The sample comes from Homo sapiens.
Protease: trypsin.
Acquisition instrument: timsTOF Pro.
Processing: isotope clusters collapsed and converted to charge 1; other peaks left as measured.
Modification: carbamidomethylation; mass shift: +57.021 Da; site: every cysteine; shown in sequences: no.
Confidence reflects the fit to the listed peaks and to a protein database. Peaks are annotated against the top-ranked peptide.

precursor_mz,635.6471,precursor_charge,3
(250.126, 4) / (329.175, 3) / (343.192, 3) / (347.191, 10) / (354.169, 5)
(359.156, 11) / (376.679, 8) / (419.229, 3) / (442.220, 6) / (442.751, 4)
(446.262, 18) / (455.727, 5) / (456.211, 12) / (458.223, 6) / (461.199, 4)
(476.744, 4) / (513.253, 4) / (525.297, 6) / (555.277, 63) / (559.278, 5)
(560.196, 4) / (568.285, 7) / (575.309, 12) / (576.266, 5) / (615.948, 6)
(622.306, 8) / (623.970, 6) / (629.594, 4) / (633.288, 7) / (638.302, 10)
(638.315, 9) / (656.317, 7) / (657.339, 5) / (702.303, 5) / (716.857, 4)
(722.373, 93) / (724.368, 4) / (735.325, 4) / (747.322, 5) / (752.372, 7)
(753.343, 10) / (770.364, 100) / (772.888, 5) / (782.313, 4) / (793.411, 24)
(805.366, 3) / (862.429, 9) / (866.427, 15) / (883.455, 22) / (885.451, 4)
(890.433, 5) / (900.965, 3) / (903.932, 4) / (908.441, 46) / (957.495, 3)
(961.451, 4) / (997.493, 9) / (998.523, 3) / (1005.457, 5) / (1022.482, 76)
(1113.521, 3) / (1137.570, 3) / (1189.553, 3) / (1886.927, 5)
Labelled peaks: 347.191 (y3), 446.262 (y4), 575.309 (y5), 722.373 (y6), 793.411 (y7), 908.441 (y8), 1022.482 (y9), 568.285 (y10^2+), 359.156 (b3), 456.211 (b4), 555.277 (b5), 656.317 (b6), 770.364 (b7), 883.455 (b8), 997.493 (b9), 890.433 (y8-H2O), 1005.457 (y9-NH3), 559.278 (y10-H2O^2+), 716.857 (y13-NH3^2+), 638.315 (b6-H2O), 752.372 (b7-H2O), 753.343 (b7-NH3), 376.679 (b7-H2O^2+), 866.427 (b8-NH3)
Leading candidate: KDDPVTNLNN(+0.98)AFEVAEK
Confidence in the match: 99%
Other candidates: none
Modifications: deamidation on N10
Chemical formula: C82H129N21O31
Backbone bonds with an ion: 12 of 16
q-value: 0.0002
Species: Homo sapiens
Precursor neutral mass: 1903.919 Da
Residues the ladder does not order: K1-D3, A15-K17